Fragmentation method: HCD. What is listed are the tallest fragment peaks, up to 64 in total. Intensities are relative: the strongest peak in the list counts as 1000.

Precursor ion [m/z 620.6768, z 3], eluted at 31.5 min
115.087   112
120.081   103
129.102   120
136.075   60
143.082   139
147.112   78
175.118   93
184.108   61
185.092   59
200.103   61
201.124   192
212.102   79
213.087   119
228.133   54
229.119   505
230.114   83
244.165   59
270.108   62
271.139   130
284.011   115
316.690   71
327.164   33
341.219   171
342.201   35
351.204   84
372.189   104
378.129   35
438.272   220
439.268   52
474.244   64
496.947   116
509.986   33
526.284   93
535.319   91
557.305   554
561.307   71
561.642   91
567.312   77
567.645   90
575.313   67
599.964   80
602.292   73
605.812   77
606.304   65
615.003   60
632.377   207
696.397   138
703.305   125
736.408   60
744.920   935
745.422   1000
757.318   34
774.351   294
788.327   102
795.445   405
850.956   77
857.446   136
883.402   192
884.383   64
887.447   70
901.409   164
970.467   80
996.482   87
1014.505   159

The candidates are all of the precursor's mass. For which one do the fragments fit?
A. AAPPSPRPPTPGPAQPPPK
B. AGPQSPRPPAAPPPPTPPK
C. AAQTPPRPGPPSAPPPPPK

Choice C, AAQTPPRPGPPSAPPPPPK. Number of matched b and y ions: 6 for A, 4 for B and 14 for C.

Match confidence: 99%
What each peak is:
mz,ion
147.11,y1
244.17,y2
341.22,y3
438.27,y4
535.32,y5
632.38,y6
316.69,y6 2+
696.40,y14 2+
744.92,y15 2+
795.45,y16 2+
143.08,b2
271.14,b3
372.19,b4
857.45,b18 2+
129.10,y1-H2O
561.31,y12-NH3 2+
736.41,y15-NH3 2+
850.96,y17-NH3 2+
605.81,b13-H2O 2+
606.30,b13-NH3 2+
115.09,a2
615.00,precursor-NH3 3+
327.16,int QTP
745.42,y15 2+ isotope